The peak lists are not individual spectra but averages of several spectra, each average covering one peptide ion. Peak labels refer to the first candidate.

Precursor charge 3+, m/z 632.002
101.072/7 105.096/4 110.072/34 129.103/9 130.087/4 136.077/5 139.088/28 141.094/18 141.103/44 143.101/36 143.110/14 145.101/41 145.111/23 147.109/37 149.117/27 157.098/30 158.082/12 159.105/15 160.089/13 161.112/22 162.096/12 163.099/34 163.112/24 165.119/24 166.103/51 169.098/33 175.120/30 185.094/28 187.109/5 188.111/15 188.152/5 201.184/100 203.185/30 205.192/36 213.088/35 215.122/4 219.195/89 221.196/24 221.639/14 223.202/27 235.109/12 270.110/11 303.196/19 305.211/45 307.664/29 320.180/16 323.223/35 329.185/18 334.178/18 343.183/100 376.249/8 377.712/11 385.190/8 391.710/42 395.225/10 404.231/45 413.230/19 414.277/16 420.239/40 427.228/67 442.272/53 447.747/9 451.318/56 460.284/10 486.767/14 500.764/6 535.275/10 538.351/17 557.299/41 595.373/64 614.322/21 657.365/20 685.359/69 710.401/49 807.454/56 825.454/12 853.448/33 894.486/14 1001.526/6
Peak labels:
y1	451.32
y2	538.35
y3	595.37
y4	710.40
y5	807.45
y5^2	404.23
y6	894.49
y6^2	447.75
b1	442.27
b1^2	221.64
b2	557.30
b3	614.32
b3^2	307.66
b4	685.36
b4^2	343.18
b5^2	391.71
b6	853.45
b6^2	427.23
b7^2	500.76
y5-H2O^2	395.23
b4-H2O^2	334.18
b8-H2O^2	535.28
a1	414.28
a4	657.37
a6	825.45
internal AP-CO	141.10
internal SP-CO	157.10
internal AP	169.10
internal SP	185.09
internal PD	213.09
internal FS	235.11
internal PDG	270.11
imm(H)	110.07
intact tag	305.21
Potential peptides:
* [+304.2054]-HN[+0.9840]GAPAFSPDGSK[+304.2054] | 0.99
Modified residues: an iTRAQ 8-plex tag on the N-terminus, deamidation on N2 and an iTRAQ 8-plex tag on K13 | Molecular formula: C69[13C]14H128N22[15N]2O26 | Theoretical neutral mass: 1892.9842 Da | Intensity explained: 53% | Cleavages seen: 12 of 12 | From protein: Tol-Pal system protein TolB (tolB, P0A855) | Protein positions: 245-257 | Species: Escherichia coli

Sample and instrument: Derived from Escherichia coli. The method of fragmentation was HCD.